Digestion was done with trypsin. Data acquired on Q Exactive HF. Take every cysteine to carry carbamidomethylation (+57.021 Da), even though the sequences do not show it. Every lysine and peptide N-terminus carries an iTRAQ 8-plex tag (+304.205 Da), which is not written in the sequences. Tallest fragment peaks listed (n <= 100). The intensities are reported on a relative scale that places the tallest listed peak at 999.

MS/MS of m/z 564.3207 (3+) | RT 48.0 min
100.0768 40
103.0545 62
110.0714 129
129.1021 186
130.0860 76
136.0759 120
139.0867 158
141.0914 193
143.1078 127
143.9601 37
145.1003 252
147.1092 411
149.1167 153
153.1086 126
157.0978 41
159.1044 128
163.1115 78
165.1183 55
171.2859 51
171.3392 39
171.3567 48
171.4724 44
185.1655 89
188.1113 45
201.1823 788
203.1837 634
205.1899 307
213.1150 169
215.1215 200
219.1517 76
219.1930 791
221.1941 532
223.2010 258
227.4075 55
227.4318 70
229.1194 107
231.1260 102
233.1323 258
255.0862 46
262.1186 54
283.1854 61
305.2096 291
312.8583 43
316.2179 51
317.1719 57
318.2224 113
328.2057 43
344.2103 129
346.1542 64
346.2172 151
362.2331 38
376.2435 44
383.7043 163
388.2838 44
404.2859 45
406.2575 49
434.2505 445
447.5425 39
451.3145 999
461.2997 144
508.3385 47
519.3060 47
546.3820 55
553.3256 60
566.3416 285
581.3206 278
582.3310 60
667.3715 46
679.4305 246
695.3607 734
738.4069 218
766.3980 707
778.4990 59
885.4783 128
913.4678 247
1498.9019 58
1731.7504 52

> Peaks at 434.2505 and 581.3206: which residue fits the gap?
The spacing comes out at 147.0701. That corresponds to phenylalanine (F), residue mass 147.0684.

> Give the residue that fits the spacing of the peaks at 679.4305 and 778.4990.
The spacing comes out at 99.0685. That corresponds to valine (V), residue mass 99.0684.

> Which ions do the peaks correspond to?
305.21 cleaved tag, 406.26 a1, 434.25 b1, 451.31 y1, 553.33 a2, 566.34 y2, 581.32 b2, 667.37 a3, 679.43 y3, 695.36 b3, 738.41 a4, 766.40 b4, 778.50 y4, 913.47 b5

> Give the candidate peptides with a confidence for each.
EFNAFVLDK
Confidence in the match: 99%
Other candidates: none

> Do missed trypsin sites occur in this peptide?
None.